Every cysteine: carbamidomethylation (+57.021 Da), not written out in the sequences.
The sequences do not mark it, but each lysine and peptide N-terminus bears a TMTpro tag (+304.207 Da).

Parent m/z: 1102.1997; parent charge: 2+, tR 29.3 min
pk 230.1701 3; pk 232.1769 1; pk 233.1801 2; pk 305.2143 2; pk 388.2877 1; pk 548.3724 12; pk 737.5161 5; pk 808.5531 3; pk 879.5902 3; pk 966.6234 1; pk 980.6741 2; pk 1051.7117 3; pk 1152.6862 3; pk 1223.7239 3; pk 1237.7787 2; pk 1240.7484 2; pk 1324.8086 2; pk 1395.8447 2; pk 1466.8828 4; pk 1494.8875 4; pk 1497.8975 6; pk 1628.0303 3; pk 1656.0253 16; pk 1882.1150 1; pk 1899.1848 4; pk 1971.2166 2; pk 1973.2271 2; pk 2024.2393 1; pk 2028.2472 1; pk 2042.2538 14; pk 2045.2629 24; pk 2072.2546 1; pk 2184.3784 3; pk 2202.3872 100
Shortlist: {"KAASGEAKPK": 0.99}
Modified residues: only the fixed ones | Monoisotopic mass: 2202.3842 Da | Precursor mass error: +0.3 ppm | Share of listed intensity explained: 28% | Cleavages seen: 7 of 9 | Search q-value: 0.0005
Ion assignments: tag ion at 305.2143, y2 at 548.3724, b1 at 737.5161, b2 at 808.5531, b3 at 879.5902, b4 at 966.6234, y3 at 980.6741, y4 at 1051.7117, b6 at 1152.6862, b7 at 1223.7239, y6 at 1237.7787, y7 at 1324.8086, y8 at 1395.8447, y9 at 1466.8828, a8 at 1628.0303, b8 at 1656.0253

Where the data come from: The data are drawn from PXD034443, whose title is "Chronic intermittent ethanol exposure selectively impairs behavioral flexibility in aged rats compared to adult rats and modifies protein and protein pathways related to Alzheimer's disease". The sample derives from Rattus norvegicus. For digestion, trypsin was used. These spectra were measured on Q Exactive HF.